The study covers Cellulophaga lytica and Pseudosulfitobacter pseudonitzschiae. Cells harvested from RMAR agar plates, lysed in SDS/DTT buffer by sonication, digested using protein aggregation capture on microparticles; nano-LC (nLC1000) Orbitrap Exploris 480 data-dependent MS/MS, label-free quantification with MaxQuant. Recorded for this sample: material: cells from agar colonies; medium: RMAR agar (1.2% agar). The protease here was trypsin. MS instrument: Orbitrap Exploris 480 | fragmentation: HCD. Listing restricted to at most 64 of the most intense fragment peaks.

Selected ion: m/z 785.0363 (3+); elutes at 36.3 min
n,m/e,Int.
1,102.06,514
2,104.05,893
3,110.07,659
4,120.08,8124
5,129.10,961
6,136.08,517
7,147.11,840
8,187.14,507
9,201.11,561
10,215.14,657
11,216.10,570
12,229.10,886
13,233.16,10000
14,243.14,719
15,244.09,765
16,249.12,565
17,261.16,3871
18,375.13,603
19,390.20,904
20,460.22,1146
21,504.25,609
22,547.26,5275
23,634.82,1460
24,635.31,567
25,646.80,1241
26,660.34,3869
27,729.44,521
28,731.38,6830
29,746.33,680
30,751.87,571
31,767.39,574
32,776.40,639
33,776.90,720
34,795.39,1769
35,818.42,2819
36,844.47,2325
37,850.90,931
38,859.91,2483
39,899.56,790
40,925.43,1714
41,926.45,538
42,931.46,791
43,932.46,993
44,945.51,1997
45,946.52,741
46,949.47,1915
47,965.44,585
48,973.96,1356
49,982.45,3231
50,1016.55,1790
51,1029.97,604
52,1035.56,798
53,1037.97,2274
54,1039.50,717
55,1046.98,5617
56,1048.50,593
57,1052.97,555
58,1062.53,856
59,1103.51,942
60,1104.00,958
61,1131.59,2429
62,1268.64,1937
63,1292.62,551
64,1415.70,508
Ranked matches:
1. FLENMESSFHDATIAISNNGR 99%
Chemical formula: C100H153N29O35S; Monoisotopic mass: 2352.0805 Da; Precursor error: +2.8 ppm; Matched intensity: 77%; Bond coverage: 17 of 20; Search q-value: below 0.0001; From protein: OmpA/MotB domain protein (Celly_3258, F0RF59); Residues: 205-225; Species: Cellulophaga lytica; Stretches of unproven order: N18-R21
Marked peaks: 102.06 -> imm E, 104.05 -> imm M, 110.07 -> imm H, 120.08 -> imm F, 187.14 -> int. TI-CO, 215.14 -> int. TI, 216.10 -> int. EN-CO, 233.16 -> a2, 243.14 -> int. LE, 244.09 -> int. EN, 261.16 -> b2, 375.13 -> int. ENM, 390.20 -> b3, 460.22 -> y4, 504.25 -> b4, 547.26 -> y5, 634.82 -> y12²⁺, 660.34 -> y6, 731.38 -> y7, 746.33 -> b6-H2O, 751.87 -> y14²⁺, 795.39 -> y15²⁺, 844.47 -> y8, 850.90 -> y16-H2O²⁺, 859.91 -> y16²⁺, 925.43 -> y17²⁺, 945.51 -> y9, 982.45 -> y18²⁺, 1016.55 -> y10, 1037.97 -> y19-H2O²⁺, 1046.98 -> y19²⁺, 1052.97 -> b19-NH3²⁺, 1103.51 -> y20²⁺, 1131.59 -> y11, 1268.64 -> y12, 1415.70 -> y13